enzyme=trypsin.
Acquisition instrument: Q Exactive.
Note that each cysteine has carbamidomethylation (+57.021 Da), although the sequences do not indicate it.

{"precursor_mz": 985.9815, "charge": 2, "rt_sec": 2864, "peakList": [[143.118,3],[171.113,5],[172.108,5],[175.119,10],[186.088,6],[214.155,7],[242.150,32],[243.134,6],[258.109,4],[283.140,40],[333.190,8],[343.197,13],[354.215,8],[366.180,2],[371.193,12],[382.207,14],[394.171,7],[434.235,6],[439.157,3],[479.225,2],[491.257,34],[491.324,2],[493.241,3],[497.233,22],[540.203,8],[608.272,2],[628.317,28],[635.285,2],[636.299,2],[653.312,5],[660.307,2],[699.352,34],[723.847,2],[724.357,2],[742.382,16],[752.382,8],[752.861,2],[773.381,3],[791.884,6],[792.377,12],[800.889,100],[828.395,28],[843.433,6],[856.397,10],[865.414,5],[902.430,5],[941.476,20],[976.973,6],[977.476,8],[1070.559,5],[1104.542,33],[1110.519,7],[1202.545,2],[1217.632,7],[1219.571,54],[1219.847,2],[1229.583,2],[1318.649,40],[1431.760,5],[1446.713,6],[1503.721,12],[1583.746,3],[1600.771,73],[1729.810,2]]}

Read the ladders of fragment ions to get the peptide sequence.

Charge 2+ and m/z 985.9815 put the neutral mass of the precursor at 1969.948 Da.

y ladder as read from the C-terminus, with water plus a proton (19.018) as the base:
y1 175.119: +156.101 = R
y3 333.190: +158.071 = a gap that could be A + S, or G + T
y4 434.235: +101.045 = T
y5 491.257: +57.022 = G
y6 628.317: +137.060 = H
y7 699.352: +71.035 = A
y8 828.395: +129.043 = E
y9 941.476: +113.081 = L/I
y10 1104.542: +163.066 = Y
y11 1219.571: +115.029 = D
y12 1318.649: +99.078 = V
y13 1446.713: +128.064 = Q
y14 1503.721: +57.008 = G
y15 1600.771: +97.050 = P
y16 1729.810: +129.039 = E
Interval from the last y ion to the full peptide (MH+): 241.15 = a gap that could be L/I + Q

The b ladder begins at 1.007 (a proton) and is read from the N-terminus:
b 242.150: +241.143 = a gap that could be L/I + Q
b 371.193: +129.043 = E

Reading, N- to C-terminus: (241.143 Da)EPGQVDYLEAHGT(158.071 Da)R (unresolved stretches are given as masses). I and L are not distinguished.

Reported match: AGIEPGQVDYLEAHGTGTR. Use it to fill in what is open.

241.143 Da is AGI, whose residues add up to 241.143.
158.071 Da is GT, whose residues add up to 158.069.
Total: 1969.949 Da calculated, 1969.948 Da from the precursor.

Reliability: 99%
Interpreted peaks:
mz,ion
800.889,y15^2
1600.771,y15
1219.571,y11
283.140,internal-PGQ
1318.649,y12
491.257,y5
699.352,y7
1104.542,y10
242.150,b3
628.317,y6
828.395,y8
497.233,internal-PGQVD
941.476,y9
382.207,internal-PGQV
343.197,a4
792.377,y15-NH3^2
1503.721,y14
371.193,b4
175.119,y1
856.397,y16-H2O^2
333.190,y3
977.476,p-NH3^2
214.155,a3
1446.713,y13
186.088,internal-GQ
976.973,p-H2O^2
243.134,internal-IE
434.235,y4
791.884,y15-H2O^2
171.113,internal-GI
865.414,y16^2
143.118,internal-GI-CO
1583.746,y15-NH3
723.847,y13^2
636.299,b7-NH3
1202.545,y11-NH3
1729.810,y16